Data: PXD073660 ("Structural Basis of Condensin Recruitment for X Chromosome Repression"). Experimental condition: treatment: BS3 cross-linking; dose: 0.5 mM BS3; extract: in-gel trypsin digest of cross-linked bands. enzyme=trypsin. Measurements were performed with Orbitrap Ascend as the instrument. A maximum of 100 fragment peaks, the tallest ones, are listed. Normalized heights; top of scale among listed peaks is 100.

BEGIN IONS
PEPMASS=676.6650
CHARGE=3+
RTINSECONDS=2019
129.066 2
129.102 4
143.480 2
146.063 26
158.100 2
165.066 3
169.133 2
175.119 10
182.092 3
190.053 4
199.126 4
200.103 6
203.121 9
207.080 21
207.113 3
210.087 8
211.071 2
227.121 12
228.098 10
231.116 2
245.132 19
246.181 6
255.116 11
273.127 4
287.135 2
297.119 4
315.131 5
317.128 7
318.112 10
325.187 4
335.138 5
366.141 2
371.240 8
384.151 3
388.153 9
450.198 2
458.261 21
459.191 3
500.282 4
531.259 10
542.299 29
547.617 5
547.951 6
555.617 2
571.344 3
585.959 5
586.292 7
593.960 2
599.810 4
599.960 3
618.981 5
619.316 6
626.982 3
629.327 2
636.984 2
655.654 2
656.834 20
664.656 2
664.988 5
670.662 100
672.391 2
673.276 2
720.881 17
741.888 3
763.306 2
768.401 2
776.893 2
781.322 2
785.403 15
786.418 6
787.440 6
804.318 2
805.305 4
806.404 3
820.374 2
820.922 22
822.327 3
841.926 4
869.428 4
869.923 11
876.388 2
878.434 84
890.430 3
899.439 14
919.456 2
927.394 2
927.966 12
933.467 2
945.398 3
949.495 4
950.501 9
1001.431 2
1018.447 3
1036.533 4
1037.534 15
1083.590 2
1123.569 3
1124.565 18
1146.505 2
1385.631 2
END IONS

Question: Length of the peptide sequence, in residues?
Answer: It contains 17 residues.

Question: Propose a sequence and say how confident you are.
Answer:
1) (+26)-M(ox)VDAEKNDANIREEPVR, probability 90%

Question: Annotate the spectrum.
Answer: 175.12 (y1), 371.24 (y3), 500.28 (y4), 629.33 (y5), 1083.59 (y9), 542.30 (y9^2+), 599.81 (y10^2+), 656.83 (y11^2+), 720.88 (y12^2+), 785.40 (y13^2+), 820.92 (y14^2+), 547.62 (y14^3+), 878.43 (y15^2+), 585.96 (y15^3+), 927.97 (y16^2+), 618.98 (y16^3+), 273.13 (b2), 388.15 (b3), 459.19 (b4), 945.40 (b8), 768.40 (y6-NH3), 776.89 (y13-NH3^2+), 869.43 (y15-H2O^2+), 869.92 (y15-NH3^2+), 919.46 (y16-NH3^2+), 255.12 (b2-H2O), 927.39 (b8-H2O), 820.37 (b14-H2O^2+), 146.06 (a1), 245.13 (a2), 670.66 (precursor-H2O^3+), 547.95 (y14^3+ isotope), 586.29 (y15^3+ isotope), 619.32 (y16^3+ isotope)